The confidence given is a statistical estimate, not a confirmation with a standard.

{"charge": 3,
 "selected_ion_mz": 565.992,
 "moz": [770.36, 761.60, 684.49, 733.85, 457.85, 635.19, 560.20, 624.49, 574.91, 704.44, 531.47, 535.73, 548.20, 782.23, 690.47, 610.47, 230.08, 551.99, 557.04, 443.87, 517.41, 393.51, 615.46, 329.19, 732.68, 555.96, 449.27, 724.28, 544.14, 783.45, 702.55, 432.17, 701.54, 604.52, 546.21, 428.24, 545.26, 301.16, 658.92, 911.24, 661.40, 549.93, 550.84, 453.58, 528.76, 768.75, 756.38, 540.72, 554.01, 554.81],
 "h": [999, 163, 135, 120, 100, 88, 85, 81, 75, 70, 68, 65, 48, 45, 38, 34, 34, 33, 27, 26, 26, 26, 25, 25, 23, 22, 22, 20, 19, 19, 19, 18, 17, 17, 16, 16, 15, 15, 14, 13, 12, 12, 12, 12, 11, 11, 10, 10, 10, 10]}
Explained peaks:
b10(2+) 761.60
y10(2+) 684.49
b4(2+) 457.85
y6 635.19
precursor-H2O(3+) 560.20
b7(2+) 624.49
b6(2+) 574.91
b8(2+) 704.44
b5(2+) 531.47
y5 548.20
y7 782.23
b3(2+) 393.51
b7-H2O(2+) 615.46
b1 329.19
y4 449.27
Proposed sequence: [TMT6plex]-VVK[TMT6plex]EFSVC[Carbamidomethyl]GGR, very high, 99%
Modified residues: a TMT 6/10/11-plex tag on the N-terminus, a TMT 6/10/11-plex tag on K3 and carbamidomethylation on C8
Explained intensity: 37%
Backbone bonds with an ion: 8 of 10
Species: Saccharomyces cerevisiae
Measured neutral mass: 1694.954 Da
Order not fixed by the main ion series: V2-K3

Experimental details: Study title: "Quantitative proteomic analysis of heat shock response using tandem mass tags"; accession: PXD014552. This one is from Saccharomyces cerevisiae. Recorded for this sample: run type: fraction series; method: TMT 2-plex, multinotch SPS-MS3, Orbitrap Fusion; fraction: fraction 5. Fragment tolerance: 0.5 m/z.